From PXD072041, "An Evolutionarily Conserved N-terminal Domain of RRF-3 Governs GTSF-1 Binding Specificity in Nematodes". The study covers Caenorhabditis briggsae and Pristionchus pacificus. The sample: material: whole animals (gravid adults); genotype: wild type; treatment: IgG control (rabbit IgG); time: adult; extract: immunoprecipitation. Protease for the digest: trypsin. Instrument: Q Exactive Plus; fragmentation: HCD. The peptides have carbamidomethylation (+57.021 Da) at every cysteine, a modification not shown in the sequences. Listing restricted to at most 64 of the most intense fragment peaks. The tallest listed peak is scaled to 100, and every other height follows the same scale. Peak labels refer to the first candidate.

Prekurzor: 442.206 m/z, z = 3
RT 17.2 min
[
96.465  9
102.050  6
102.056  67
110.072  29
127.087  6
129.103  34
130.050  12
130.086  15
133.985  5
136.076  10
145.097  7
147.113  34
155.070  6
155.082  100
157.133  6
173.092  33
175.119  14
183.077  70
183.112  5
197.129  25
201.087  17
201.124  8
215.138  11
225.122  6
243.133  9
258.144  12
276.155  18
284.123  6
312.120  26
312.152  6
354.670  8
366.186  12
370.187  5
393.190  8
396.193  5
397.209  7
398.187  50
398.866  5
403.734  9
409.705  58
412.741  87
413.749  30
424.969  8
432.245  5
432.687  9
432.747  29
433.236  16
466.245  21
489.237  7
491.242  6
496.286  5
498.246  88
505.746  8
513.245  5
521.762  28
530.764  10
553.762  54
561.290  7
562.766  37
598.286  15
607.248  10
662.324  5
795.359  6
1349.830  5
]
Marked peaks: 147.113 is y1, 276.155 is y2, 354.670 is y5++, 795.359 is y6, 398.187 is y6++, 498.246 is y8++, 562.766 is y9++, 598.286 is y10++, 201.087 is b2, 129.103 is y1-H2O, 130.086 is y1-NH3, 258.144 is y2-H2O, 366.186 is y6-CH4SO++, 466.245 is y8-CH4SO++, 489.237 is y8-H2O++, 530.764 is y9-CH4SO++, 553.762 is y9-H2O++, 183.077 is b2-H2O, 312.120 is b3-H2O, 102.056 is a1, 173.092 is a2, 183.112 is int(LS-H2O), 201.124 is int(LS), 215.138 is int(EL-CO), 225.122 is int(EL-H2O), 243.133 is int(EL)
Top candidate: EAELSSM(+15.99)REEK
Conf.: 99%
Matched intensity: 53%
Precursor neutral mass: 1323.596 Da